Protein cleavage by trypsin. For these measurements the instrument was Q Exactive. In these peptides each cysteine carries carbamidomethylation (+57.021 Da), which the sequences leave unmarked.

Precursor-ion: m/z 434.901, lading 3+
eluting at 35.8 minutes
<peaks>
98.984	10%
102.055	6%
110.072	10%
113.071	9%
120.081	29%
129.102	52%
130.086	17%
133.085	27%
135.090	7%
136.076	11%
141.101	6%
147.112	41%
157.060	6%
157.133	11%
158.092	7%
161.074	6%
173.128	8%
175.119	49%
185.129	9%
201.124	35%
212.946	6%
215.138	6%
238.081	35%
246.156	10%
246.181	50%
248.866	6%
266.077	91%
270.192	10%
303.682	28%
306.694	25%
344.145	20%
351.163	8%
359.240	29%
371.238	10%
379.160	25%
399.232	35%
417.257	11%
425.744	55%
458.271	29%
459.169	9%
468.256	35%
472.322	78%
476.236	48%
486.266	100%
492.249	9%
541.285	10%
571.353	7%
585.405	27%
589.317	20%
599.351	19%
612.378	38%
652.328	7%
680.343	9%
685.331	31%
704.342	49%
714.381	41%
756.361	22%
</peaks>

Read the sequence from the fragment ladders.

Precursor: m/z 434.901; charge: 3+; neutral mass: 1301.681 Da.

y ions, from the C-terminus, starting at water plus a proton (19.018):
y1 147.112: +128.094 = K
y2 246.181: +99.069 = V
y4 476.236: +230.055 = possibly D + D
y5 589.317: +113.081 = L/I
y6 704.342: +115.025 = D
From the final y ion to the full peptide (MH+): 598.35 = a gap, left open

From a start of one proton (1.007), the b ions read from the N-terminal end:
b2 270.192: +269.185 = tentatively L/I + R, order unknown
b3 399.232: +129.040 = E
b4 486.266: +87.034 = S
b5 599.351: +113.085 = L/I
b6 714.381: +115.030 = D

Reading, N- to C-terminus: <gap 269.185>ESLDL<gap 230.055>VK (unresolved stretches are given as masses). Each L may be isoleucine.

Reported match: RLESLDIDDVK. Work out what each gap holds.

Gap 269.185 -> RL (269.185)
Gap 230.055 -> DD (230.054)
Peptide mass: 1301.683 Da (calculated).

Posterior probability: 99%
Annotation: 486.266 = b4, 129.102 = y1-H2O, 246.181 = y2, 704.342 = y6, 476.236 = y4, 147.112 = y1, 714.381 = b6, 399.232 = b3, 468.256 = b4-H2O, 458.271 = a4, 589.317 = y5, 344.145 = internal-DID, 599.351 = b5, 130.086 = y1-NH3, 371.238 = a3, 270.192 = b2, 459.169 = internal-DIDD, 571.353 = a5, 102.055 = Imm-E